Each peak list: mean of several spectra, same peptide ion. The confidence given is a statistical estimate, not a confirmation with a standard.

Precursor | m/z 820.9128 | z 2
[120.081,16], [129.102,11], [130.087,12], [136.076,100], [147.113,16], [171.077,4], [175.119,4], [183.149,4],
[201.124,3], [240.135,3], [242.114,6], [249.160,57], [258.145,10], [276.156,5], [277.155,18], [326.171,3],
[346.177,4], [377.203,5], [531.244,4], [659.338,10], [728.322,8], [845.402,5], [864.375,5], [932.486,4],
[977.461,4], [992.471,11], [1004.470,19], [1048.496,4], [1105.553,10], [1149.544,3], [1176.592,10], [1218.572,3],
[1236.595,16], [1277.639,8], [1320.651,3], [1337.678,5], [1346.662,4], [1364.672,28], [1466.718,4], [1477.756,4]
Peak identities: imm Y = 136.076, a2 = 249.160, y12 = 1364.672, b9 = 1004.470, b2 = 277.155, imm F = 120.081, y1 = 147.113, y1-NH3 = 130.087, y8 = 992.471, y1-H2O = 129.102, y2-H2O = 258.145, y9 = 1105.553, y10 = 1176.592, y11 = 1277.639, y3 = 377.203, y2 = 276.156, y7 = 845.402, y13 = 1477.756, b3-H2O = 346.177, y12-H2O = 1346.662, internal LS = 201.124
Top candidate: YLSTALFADLFTEK plus a sodium ion in place of a proton (+21.982 Da), site not determined
Estimated confidence: 0.99
Organism: Escherichia coli

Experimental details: This sample is of Escherichia coli origin. The fragmentation method was HCD.